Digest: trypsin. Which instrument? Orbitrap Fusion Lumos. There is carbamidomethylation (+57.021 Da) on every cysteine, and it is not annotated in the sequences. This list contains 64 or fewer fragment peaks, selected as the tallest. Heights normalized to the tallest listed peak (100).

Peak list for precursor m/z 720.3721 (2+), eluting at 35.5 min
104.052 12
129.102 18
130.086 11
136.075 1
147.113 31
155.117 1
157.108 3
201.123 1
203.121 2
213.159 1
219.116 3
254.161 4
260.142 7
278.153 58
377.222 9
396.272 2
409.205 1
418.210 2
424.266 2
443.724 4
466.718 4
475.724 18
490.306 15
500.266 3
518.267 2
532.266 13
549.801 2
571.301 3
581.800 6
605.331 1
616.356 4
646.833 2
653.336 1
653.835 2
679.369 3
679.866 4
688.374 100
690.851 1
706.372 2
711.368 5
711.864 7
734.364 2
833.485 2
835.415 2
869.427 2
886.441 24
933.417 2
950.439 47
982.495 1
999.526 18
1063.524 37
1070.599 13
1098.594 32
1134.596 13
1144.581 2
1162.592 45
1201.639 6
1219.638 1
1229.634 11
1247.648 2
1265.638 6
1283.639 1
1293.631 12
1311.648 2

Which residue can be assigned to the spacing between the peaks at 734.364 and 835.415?
Spacing 101.051 -> threonine (T), residue mass 101.048.

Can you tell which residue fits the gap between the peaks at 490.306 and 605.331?
They sit 115.025 apart, and that matches aspartate (D) (residue mass 115.027).

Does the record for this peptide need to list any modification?
Yes. Modification list: oxidation on M5.

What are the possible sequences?
#1 RPGLM[Oxidation]YTDLVMK: very strong

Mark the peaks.
Imm-M = 104.052 | y1-H2O = 129.102 | y1-NH3 = 130.086 | Imm-Y = 136.075 | y1 = 147.113 | int(LV) = 213.159 | b2 = 254.161 | y2-H2O = 260.142 | y2 = 278.153 | y3 = 377.222 | a4 = 396.272 | b7-H2O(2+) = 409.205 | b7(2+) = 418.210 | b4 = 424.266 | b8-H2O(2+) = 466.718 | b8(2+) = 475.724 | y4 = 490.306 | b9(2+) = 532.266 | b5 = 571.301 | b10(2+) = 581.800 | y5 = 605.331 | y6-H2O = 688.374 | a6 = 706.372 | precursor-H2O(2+) = 711.368 | precursor-NH3(2+) = 711.864 | b6 = 734.364 | b7 = 835.415 | b8-CH4SO = 886.441 | b8-NH3 = 933.417 | b8 = 950.439 | b9-CH4SO = 999.526 | b9 = 1063.524 | b10-CH4SO = 1098.594 | a10 = 1134.596 | b10-H2O = 1144.581 | b10 = 1162.592 | y11-CH4SO = 1219.638 | b11-CH4SO = 1229.634 | a11 = 1265.638 | y11 = 1283.639 | b11 = 1293.631

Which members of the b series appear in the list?
b2, b4, b5, b6, b7, b8, b9, b10 and b11.

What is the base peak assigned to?
The signal at m/z 688.374 is annotated y6-H2O: the last 6 residues (TDLVMK), charge 1+ after loss of water.